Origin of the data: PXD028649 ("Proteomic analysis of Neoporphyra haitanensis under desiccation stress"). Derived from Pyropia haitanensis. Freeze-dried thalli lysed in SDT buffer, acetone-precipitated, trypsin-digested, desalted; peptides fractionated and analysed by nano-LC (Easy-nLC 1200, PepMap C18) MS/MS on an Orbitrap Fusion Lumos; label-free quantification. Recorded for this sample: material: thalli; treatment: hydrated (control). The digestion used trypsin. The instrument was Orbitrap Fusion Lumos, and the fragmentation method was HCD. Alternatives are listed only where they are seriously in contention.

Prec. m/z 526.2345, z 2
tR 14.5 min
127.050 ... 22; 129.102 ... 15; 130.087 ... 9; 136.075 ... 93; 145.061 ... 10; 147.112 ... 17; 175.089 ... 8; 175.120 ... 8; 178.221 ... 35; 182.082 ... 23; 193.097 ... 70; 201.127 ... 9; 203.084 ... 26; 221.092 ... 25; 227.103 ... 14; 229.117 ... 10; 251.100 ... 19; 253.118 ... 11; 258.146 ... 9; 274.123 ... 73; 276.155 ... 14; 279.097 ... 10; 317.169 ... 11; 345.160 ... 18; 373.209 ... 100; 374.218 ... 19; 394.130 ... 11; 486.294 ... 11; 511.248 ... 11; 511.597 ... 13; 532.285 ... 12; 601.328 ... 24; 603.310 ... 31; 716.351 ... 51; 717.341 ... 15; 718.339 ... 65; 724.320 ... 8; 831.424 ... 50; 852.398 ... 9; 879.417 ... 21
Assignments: 147.112 y(1); 276.155 y(2); 373.209 y(3); 486.294 y(4); 601.328 y(5); 716.351 y(6); 879.417 y(7); 129.102 y(1)-H2O; 130.087 y(1)-NH3; 258.146 y(2)-H2O; 145.061 a(2); 136.075 Imm-Y
Leading candidate: GDYDDIPEK (0.99)
PTMs: none | Elemental formula: C45H66N10O19 | Theoretical neutral mass: 1050.4506 Da | Mass error: +3.7 ppm | Bond coverage: 7 of 8 | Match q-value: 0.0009 | From protein: Uncharacterized protein (I4F81_006437, A0ACC3C0N1) | Residues: 530-538